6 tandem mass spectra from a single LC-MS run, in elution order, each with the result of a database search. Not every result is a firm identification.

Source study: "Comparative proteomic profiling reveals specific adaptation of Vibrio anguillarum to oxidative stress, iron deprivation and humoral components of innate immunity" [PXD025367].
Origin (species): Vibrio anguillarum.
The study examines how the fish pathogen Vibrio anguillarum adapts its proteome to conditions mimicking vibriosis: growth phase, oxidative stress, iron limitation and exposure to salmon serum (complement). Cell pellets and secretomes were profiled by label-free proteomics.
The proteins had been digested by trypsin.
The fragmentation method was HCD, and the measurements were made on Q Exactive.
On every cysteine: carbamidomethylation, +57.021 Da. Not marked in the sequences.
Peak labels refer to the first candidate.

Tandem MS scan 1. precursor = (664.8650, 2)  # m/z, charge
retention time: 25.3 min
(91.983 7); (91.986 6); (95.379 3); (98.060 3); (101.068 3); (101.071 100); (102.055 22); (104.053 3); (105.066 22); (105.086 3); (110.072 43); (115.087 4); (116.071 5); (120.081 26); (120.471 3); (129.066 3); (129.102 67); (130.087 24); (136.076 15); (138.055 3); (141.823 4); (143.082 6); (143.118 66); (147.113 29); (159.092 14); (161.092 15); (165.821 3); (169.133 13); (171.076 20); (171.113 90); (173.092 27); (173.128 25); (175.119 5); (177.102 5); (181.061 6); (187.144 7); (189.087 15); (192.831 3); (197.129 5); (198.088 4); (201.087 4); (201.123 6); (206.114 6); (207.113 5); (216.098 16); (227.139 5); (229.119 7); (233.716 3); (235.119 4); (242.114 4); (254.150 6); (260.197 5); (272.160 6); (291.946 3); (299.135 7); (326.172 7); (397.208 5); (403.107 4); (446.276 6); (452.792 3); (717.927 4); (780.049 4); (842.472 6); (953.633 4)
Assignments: imm. Q = 101.071, imm. E = 102.055, y1-H2O = 129.102, y1-NH3 = 130.087, a2 = 143.118, y1 = 147.113, imm. W = 159.092, b2 = 171.113, b3-H2O = 254.150, y2 = 260.197, b3 = 272.160, int. PVE = 326.172, int. PVEA = 397.208, y3 = 446.276, y7 = 842.472
Candidate peptides:
1. VATSQPVEAWLK - more likely than not

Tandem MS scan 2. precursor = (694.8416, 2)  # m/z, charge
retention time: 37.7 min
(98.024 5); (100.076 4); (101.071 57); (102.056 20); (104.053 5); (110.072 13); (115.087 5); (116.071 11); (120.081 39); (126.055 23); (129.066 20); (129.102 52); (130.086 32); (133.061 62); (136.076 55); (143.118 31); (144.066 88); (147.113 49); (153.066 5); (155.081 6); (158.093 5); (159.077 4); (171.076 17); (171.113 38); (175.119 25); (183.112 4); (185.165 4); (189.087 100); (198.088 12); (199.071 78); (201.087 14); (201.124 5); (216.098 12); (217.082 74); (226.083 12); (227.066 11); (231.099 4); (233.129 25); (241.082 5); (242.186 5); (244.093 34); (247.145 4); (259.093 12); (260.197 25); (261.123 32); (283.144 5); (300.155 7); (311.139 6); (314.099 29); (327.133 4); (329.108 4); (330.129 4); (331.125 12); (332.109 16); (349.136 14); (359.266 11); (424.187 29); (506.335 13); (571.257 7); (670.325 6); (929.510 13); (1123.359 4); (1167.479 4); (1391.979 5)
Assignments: imm. Q = 101.071, imm. F = 120.081, y1-H2O = 129.102, y1-NH3 = 130.086, imm. Y = 136.076, y1 = 147.113, a2 = 189.087, b2-H2O = 199.071, b2 = 217.082, y2-H2O = 242.186, y2 = 260.197, b3-H2O = 314.099, b3 = 332.109, y3 = 359.266, int. PYY = 424.187, y4 = 506.335, int. PYYF = 571.257, int. PYYFV = 670.325, y7 = 929.510
Candidate peptides:
1. DTDQPYYFVLK - almost certain
Mass error: +1.9 ppm | Explained intensity: 52% | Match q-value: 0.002 | Taxon: Vibrio anguillarum

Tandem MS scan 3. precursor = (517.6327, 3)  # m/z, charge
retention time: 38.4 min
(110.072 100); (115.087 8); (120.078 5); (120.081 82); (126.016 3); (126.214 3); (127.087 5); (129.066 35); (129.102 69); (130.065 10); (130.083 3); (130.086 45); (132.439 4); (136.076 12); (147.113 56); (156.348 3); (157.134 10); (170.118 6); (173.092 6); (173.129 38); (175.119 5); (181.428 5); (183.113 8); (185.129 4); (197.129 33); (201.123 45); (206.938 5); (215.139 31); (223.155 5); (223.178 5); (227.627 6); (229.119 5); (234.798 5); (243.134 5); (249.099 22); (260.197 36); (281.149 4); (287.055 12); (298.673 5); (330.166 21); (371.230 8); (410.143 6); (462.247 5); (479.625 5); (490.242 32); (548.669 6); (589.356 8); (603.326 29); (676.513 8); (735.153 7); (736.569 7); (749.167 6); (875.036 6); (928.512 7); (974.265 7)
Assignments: none made
Candidate peptides: unknown

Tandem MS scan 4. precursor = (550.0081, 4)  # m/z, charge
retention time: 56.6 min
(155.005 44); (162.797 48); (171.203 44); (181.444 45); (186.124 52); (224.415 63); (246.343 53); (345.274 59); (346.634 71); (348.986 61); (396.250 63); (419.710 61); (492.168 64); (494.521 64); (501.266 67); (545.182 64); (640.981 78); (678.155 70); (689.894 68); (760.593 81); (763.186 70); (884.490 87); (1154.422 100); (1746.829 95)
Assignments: none made
Candidate peptides: no confident match

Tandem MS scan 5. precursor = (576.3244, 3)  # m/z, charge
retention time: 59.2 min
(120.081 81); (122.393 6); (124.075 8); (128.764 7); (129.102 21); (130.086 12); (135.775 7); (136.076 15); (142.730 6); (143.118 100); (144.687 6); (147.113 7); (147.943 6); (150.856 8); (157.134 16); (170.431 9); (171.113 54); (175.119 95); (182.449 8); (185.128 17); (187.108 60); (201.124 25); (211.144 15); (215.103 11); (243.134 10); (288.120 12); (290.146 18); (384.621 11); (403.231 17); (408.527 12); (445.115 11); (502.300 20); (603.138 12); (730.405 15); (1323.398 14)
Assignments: a2 = 143.118, int. IA-CO = 157.134, b2 = 171.113, y1 = 175.119, int. IA = 185.128, int. LE = 243.134, int. ATD = 288.120, y2 = 290.146, y3 = 403.231, y4 = 502.300, y6 = 730.405
Candidate peptides:
1. AVATDIIALEEVVLDR - highly likely
Mass error: +0.1 ppm | Explained intensity: 50% | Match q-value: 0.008

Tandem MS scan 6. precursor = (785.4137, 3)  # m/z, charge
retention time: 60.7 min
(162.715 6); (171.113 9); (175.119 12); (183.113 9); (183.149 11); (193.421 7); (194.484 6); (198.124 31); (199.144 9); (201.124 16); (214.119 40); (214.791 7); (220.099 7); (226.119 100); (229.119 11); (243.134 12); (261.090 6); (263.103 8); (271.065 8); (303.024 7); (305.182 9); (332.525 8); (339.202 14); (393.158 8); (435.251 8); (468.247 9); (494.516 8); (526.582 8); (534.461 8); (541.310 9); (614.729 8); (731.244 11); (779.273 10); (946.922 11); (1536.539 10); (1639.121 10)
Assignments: none made
Candidate peptides: no confident match